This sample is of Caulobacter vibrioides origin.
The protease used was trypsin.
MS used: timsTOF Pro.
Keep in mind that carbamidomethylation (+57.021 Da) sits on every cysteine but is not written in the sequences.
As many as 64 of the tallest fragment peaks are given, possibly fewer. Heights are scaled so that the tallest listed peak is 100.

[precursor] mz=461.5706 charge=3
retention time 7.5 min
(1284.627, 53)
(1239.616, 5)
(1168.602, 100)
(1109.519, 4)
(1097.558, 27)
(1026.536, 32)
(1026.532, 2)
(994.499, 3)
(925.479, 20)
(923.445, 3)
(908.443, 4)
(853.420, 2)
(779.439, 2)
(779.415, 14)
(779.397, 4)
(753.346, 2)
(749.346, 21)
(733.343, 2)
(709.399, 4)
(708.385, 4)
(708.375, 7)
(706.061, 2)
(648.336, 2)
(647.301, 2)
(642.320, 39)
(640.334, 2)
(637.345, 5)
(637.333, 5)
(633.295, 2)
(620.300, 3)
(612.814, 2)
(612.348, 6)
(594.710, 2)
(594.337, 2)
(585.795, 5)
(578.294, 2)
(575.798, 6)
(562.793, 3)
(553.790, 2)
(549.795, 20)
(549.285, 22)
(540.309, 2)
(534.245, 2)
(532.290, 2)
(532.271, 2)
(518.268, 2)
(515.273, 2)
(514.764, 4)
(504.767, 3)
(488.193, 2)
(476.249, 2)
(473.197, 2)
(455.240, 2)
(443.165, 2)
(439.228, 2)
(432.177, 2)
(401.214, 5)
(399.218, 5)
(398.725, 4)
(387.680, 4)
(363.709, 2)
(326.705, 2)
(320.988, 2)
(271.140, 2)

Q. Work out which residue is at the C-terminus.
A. Arginine (R).

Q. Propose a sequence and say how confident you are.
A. VDAATEAAPRPER (prob. 0.99)

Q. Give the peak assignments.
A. 401.214 = y3; 398.725 = y7++; 925.479 = y8; 1026.532 = y9; 1097.558 = y10; 549.285 = y10++; 1168.602 = y11; 642.320 = y12++; 637.345 = y5-NH3; 708.375 = y6-NH3; 779.415 = y7-NH3; 908.443 = y8-NH3; 504.767 = y9-H2O++; 575.798 = y11-H2O++